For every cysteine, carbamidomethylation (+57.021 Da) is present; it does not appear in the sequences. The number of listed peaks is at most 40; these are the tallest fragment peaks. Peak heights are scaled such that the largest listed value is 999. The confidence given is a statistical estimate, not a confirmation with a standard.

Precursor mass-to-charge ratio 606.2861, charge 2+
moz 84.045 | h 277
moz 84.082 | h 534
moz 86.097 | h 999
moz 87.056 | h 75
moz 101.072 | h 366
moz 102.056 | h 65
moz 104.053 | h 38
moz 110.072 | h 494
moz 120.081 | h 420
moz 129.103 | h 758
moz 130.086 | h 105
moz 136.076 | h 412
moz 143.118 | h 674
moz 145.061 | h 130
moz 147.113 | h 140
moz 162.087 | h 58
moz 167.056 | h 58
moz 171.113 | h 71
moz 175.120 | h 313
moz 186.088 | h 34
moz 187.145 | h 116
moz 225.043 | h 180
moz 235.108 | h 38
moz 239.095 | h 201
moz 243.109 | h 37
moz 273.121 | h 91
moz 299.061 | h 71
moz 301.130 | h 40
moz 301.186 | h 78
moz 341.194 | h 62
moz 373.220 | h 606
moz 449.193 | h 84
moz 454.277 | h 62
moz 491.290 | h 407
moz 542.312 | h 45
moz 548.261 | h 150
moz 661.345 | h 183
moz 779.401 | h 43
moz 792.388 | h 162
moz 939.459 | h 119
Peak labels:
* 84.045 = imm(Q-NH3)
* 86.097 = imm(L/I)
* 87.056 = imm(N)
* 101.072 = imm(Q)
* 104.053 = imm(M)
* 120.081 = imm(F)
* 145.061 = b2
* 175.120 = y1
* 273.121 = b3
* 449.193 = y3
* 548.261 = y4
* 661.345 = y5
* 792.388 = y6
* 939.459 = y7
Candidate sequences:
1. SGQFMLVNCR (0.99)
Chemical formula: C50H82N16O15S2
Calculated monoisotopic mass: 1210.5587 Da
Precursor mass error: -0.9 ppm
Explained intensity: 39%
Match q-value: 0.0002
Observed mass: 1210.558 Da

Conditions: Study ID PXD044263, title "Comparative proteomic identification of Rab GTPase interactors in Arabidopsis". The sample was sourced from Arabidopsis thaliana. Conditions of this sample: strain: Col-0; material: roots; treatment: naphthyl acetic acid; dose: 5 µM; time: 3 days after treatment (17 days growth); medium: 0.3x Murashige and Skoog, 1% sucrose, liquid; extract: anti-GFP co-immunoprecipitation of crosslinked microsomes. Protease for the digest: trypsin. Instrument | Q Exactive.